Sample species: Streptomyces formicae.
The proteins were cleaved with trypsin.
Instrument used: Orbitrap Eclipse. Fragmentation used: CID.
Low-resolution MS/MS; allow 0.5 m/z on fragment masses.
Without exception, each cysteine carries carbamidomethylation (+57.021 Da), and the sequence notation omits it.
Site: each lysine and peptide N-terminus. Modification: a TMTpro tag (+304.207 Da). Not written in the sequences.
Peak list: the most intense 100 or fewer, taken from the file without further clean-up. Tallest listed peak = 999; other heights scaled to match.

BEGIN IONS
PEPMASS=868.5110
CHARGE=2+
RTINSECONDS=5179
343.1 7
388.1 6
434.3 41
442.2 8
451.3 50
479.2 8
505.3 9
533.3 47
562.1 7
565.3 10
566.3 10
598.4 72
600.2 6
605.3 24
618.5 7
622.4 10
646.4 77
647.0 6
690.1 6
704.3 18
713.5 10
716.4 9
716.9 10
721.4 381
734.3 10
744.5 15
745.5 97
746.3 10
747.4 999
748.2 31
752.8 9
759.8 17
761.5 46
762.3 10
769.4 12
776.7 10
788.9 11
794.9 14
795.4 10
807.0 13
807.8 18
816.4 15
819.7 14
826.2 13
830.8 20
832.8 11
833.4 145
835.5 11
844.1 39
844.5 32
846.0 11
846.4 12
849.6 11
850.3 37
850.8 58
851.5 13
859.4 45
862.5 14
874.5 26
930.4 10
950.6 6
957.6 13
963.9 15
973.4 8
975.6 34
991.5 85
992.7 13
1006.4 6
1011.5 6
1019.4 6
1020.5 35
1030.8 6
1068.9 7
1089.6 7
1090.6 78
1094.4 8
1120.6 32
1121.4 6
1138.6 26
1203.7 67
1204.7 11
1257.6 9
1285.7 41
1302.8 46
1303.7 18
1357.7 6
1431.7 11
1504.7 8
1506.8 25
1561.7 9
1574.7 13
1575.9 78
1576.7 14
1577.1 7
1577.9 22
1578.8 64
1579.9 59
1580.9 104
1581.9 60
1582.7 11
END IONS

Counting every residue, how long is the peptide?
Its length is 9 residues.

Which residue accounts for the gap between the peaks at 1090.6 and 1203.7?
For a gap of 113.1, the match is leucine or isoleucine (L/I), with residue mass 113.1.

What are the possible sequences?
EVLVETYFK - 99%

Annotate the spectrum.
[(451.3, "y1"), (598.4, "y2"), (761.5, "y3"), (991.5, "y5"), (1090.6, "y6"), (1203.7, "y7"), (1302.8, "y8"), (533.3, "b2"), (646.4, "b3"), (745.5, "b4"), (874.5, "b5"), (975.6, "b6"), (1138.6, "b7"), (1285.7, "b8"), (844.5, "y4-H2O"), (1120.6, "b7-H2O"), (859.4, "p-H2O²⁺"), (762.3, "y3 iso1"), (1204.7, "y7 iso1"), (1303.7, "y8 iso1")]

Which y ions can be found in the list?
y1, y2, y3, y5, y6, y7 and y8.